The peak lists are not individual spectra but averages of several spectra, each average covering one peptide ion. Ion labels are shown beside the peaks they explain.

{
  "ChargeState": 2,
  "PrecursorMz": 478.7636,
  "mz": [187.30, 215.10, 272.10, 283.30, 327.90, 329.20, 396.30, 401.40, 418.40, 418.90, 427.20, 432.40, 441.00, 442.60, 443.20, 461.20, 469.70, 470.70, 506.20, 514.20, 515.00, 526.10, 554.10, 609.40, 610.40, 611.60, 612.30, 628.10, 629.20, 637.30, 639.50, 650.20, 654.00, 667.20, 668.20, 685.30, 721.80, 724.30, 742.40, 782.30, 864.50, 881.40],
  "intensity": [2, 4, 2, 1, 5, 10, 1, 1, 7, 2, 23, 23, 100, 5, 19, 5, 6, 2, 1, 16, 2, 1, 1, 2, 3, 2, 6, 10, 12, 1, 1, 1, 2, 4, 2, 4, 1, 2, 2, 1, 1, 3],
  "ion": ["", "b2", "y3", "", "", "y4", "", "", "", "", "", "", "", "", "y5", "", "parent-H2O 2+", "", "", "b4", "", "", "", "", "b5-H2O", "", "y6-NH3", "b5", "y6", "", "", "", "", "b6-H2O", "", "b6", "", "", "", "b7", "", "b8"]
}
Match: TILWNGPVG
Confidence: 99%
Close rivals: none
Modifications: none; Bonds covered: 7 of 8; From protein: Phosphoglycerate kinase (pgk, P0A799); Order not shown by the fragments: T1-I2

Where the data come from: Biological source: Escherichia coli. Fragmentation was carried out by CID. Fragment masses are of low resolution, good to about 0.5 m/z.